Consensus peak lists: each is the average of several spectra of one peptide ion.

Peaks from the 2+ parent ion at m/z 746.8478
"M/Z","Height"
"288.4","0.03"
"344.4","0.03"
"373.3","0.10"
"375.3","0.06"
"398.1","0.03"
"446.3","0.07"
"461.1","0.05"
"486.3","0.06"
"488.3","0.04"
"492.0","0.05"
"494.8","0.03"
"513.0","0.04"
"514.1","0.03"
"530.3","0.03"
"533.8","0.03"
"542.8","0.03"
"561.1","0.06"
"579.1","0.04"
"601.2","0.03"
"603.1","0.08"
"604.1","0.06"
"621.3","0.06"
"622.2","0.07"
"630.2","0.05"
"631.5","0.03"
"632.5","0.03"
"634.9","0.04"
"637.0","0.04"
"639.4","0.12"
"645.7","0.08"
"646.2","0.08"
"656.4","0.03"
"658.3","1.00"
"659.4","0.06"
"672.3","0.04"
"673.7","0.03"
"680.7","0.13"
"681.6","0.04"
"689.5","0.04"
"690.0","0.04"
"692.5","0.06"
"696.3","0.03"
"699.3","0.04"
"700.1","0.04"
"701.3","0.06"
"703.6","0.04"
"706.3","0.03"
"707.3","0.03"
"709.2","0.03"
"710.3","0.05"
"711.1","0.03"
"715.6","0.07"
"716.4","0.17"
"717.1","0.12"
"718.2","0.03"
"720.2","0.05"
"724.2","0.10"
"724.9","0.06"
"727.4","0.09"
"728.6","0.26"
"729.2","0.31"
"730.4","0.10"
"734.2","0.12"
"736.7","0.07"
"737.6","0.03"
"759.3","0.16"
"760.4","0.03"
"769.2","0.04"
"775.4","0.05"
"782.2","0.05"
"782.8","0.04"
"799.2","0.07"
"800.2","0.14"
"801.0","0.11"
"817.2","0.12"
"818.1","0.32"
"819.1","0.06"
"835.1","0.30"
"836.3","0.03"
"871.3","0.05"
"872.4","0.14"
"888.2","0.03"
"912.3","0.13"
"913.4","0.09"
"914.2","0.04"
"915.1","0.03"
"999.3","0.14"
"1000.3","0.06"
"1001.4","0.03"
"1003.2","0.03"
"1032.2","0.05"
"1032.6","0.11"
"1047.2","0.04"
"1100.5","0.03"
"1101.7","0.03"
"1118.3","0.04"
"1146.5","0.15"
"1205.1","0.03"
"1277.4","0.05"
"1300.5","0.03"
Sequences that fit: {"TNMNC(+57.02)LTPDASLR": "99%"}
Monoisotopic mass: 1491.6810 Da
Backbone bonds with an ion: 8 of 12
Protein: Coatomer subunit beta (sec26, Q9UUF7)
Position in protein: 873-885
Protein's organism: Schizosaccharomyces pombe
Order not fixed by the main ion series: T1-N2, P8-D9, S11-R13
Peak assignments: 375.3 (y3); 446.3 (y4); 461.1 (b4); 603.1 (b5-H2O); 639.4 (y11^2); 658.3 (y6); 659.4 (y6 iso1); 717.1 (b6-NH3); 718.2 (b6-NH3 iso1); 734.2 (b6); 759.3 (y7); 760.4 (y7 iso1); 817.2 (b7-H2O); 835.1 (b7); 872.4 (y8); 1032.6 (y9); 1118.3 (b10); 1146.5 (y10); 1300.5 (b12-H2O)

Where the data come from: Species sampled: Schizosaccharomyces pombe. The peptide ions were fragmented by CID. MS2 resolution: low (0.5 m/z tolerance).